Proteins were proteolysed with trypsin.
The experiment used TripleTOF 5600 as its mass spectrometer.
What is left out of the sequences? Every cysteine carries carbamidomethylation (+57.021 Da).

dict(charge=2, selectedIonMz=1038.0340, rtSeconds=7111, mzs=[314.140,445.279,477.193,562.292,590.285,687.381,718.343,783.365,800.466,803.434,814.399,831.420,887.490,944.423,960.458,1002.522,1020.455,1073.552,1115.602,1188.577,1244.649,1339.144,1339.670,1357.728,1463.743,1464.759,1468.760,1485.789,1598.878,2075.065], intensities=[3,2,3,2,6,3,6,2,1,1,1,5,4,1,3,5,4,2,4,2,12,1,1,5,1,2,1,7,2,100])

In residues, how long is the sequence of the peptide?
Length: 18 residues.

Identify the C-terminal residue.
Lysine, i.e. K.

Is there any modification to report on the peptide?
No, none.

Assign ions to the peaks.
{"y4": 445.279, "y6 +NQ": 687.381, "y7 +L": 800.466, "y8 +S": 887.490, "y9 +D": 1002.522, "y10 +L": 1115.602, "y11 +E": 1244.649, "y12 +I": 1357.728, "y13 +Q": 1485.789, "y14 +L": 1598.878, "b3 +SPE": 314.140, "b4 +Y": 477.193, "b5 +L": 590.285, "b6 +Q": 718.343, "b7 +I": 831.420, "b8 +E": 960.458, "b9 +L": 1073.552, "b10 +D": 1188.577, "y13-NH3": 1468.760, "b7-NH3": 814.399, "a7": 803.434, "prec": 2075.065}

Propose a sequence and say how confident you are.
* SPEYLQIELDSLNQNLAK (secure)

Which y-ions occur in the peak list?
y4, y6, y7, y8, y9, y10, y11, y12, y13 and y14.

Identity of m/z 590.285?
You are looking at b5 at m/z 590.285, which corresponds to the first 5 residues (SPEYL), charge 1+.

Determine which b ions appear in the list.
b3, b4, b5, b6, b7, b8, b9 and b10.